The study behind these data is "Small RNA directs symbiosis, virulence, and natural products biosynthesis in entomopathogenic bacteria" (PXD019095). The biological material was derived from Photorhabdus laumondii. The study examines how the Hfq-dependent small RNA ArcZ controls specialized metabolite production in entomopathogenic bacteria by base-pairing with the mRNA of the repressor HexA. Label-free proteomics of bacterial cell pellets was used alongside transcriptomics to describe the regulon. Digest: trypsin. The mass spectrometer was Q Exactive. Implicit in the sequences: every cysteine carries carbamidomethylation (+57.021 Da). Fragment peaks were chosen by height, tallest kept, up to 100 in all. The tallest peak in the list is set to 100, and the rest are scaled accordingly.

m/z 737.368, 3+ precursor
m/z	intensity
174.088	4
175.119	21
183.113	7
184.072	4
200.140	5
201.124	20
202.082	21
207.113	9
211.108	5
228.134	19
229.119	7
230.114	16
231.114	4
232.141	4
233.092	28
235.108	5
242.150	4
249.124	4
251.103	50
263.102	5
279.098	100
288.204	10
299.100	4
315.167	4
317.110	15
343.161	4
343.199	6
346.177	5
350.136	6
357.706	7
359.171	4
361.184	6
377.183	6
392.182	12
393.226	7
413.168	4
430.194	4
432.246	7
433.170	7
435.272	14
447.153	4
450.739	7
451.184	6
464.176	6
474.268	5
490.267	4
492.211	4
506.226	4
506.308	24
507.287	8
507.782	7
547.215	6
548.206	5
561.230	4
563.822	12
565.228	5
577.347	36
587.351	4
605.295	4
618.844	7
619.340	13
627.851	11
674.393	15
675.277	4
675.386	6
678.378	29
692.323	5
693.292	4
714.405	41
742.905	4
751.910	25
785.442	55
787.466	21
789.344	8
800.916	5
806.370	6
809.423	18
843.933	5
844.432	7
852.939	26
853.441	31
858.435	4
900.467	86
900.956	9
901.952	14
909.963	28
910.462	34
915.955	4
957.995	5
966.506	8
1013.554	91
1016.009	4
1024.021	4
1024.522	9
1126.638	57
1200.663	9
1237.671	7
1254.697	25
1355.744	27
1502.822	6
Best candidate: YDINSDFTQLLDAHAAFLR
Estimated confidence: 99%
Modifications: none
Chemical formula: C100H148N26O31
Intensity explained: 83%
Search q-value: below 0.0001
Order taken from the database: none
Fragment assignments:
internal NS-CO 174.088
y1 175.119
internal NS-H2O 184.072
internal IN-CO 200.140
internal DI-CO 201.124
internal NS 202.082
internal IN 228.134
internal DI 229.119
internal TQ 230.114
internal FT-H2O 231.114
internal DF-CO 235.108
internal QL 242.150
internal FT 249.124
a2 251.103
internal DF 263.102
b2 279.098
y2 288.204
internal NSD-H2O 299.100
internal INS 315.167
internal NSD 317.110
internal DIN 343.161
internal TQL 343.199
internal SDF 350.136
y6++ 357.706
internal FTQ-H2O 359.171
internal FTQ 377.183
b3 392.182
y7++ 393.226
internal DINS 430.194
y3 435.272
y8++ 450.739
internal SDFT 451.184
internal NSDF 464.176
internal FTQL 490.267
internal DFTQ 492.211
b4 506.226
y4 506.308
y10++ 563.822
y5 577.347
y11-H2O++ 618.844
y11-NH3++ 619.340
y11++ 627.851
y12++ 678.378
y6 714.405
y13-H2O++ 742.905
y13++ 751.910
y7 785.442
y14-NH3++ 800.916
y14++ 809.423
y15-H2O++ 843.933
y15-NH3++ 844.432
y15++ 852.939
y15++ M+1 853.441
y8 900.467
y16-H2O++ 900.956
y16++ 909.963
y16++ M+1 910.462
y17-NH3++ 957.995
y17++ 966.506
y9 1013.554
y18++ 1024.021
y18++ M+1 1024.522
y10 1126.638
y11-NH3 1237.671
y11 1254.697
y12 1355.744
y13 1502.822